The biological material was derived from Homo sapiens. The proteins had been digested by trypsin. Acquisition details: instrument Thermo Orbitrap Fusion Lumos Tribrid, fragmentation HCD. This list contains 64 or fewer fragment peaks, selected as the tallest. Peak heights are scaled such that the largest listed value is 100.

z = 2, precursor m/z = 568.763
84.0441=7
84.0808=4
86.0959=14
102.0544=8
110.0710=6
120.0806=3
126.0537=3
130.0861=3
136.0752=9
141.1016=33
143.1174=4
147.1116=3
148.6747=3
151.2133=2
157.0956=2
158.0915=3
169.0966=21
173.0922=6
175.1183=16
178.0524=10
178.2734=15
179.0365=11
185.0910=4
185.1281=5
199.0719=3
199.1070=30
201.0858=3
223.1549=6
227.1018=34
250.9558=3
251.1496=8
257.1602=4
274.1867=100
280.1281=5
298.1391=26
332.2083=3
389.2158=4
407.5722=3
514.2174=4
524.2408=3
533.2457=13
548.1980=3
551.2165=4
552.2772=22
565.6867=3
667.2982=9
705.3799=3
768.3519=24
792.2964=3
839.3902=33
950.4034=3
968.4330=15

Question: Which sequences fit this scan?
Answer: APEATDYDVR
Reliability: confident

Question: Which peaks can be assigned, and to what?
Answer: 175.1183 = y_1 | 274.1867 = y_2 | 389.2158 = y_3 | 552.2772 = y_4 | 667.2982 = y_5 | 768.3519 = y_6 | 839.3902 = y_7 | 968.4330 = y_8 | 533.2457 = y_9++ | 169.0966 = b_2 | 298.1391 = b_3 | 158.0915 = y_1-NH3 | 257.1602 = y_2-NH3 | 524.2408 = y_9-H2O++ | 280.1281 = b_3-H2O | 141.1016 = a_2 | 173.0922 = AT internal | 199.1070 = PE-CO internal | 201.0858 = EA internal | 227.1018 = PE internal | 514.2174 = PEATD internal | 84.0441 = imm E-H2O | 102.0544 = imm E | 136.0752 = imm Y

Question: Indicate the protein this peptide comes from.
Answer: Lysyl oxidase homolog 1 (LOXL1, Q08397), residues 408 to 417.

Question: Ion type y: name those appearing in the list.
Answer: y1, y2, y3, y4, y5, y6, y7, y8 and y9.